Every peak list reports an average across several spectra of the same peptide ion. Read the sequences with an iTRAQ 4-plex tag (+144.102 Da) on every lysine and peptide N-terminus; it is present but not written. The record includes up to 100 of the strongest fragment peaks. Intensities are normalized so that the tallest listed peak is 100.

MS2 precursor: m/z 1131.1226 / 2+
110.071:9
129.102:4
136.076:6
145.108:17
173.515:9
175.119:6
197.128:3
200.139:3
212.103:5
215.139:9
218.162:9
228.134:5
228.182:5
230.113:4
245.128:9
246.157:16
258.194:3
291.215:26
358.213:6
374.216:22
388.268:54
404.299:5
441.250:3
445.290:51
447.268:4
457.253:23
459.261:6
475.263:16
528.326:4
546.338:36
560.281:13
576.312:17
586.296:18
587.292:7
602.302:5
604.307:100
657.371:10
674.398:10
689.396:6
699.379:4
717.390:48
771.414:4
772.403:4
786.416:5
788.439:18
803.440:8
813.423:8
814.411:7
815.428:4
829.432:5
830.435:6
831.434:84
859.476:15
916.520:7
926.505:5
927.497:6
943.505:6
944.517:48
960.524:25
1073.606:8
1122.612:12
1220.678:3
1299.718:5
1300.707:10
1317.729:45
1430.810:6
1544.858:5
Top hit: TQTEINLPFITANQTGPK
Assignment confidence: 0.99
Alternatives: none in contention
Elemental formula: C95[13C]6H165N25[15N]2O31
Calculated monoisotopic mass: 2260.2307 Da
Explained intensity: 91%
Backbone bonds with an ion: 17 of 17
Matched peaks: b4 = 604.307 | b6 = 831.434 | y2 = 388.268 | y3 = 445.290 | b7 = 944.517 | b5 = 717.390 | y11 = 1317.729 | y4 = 546.338 | y1 = 291.215 | y8 = 960.524 | b3-18 = 457.253 | b2 = 374.216 | b4-18 = 586.296 | y6 = 788.439 | intact tag = 145.108 | a4 = 576.312 | b3 = 475.263 | b1 = 246.157 | y7 = 859.476 | p-17^2 = 1122.612 | y5-17 = 657.371 | y5 = 674.398 | y11-17 = 1300.707 | internal PF = 245.128 | internal IT = 215.139 | a1 = 218.162 | a6 = 803.440 | b6-18 = 813.423 | y9 = 1073.606 | b6-17 = 814.411 | b4-18 iso1 = 587.292 | a7 = 916.520 | internal LPF = 358.213 | y8-17 = 943.505 | b7-17 = 927.497 | y12 = 1430.810 | a5 = 689.396 | internal PFIT = 459.261 | y13 = 1544.858 | b7-18 = 926.505 | y11-18 = 1299.718 | internal QT-18 = 212.103 | internal IN = 228.134 | y6-17 = 771.414 | a3 = 447.268 | b6-17 iso1 = 815.428 | internal QT = 230.113 | b5-18 = 699.379 | y4-18 = 528.326 | internal IT-18 = 197.128 | y10 = 1220.678 | internal IN-28 = 200.139

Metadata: Sample: Plasmodium falciparum. Tandem mass spectra were obtained by HCD.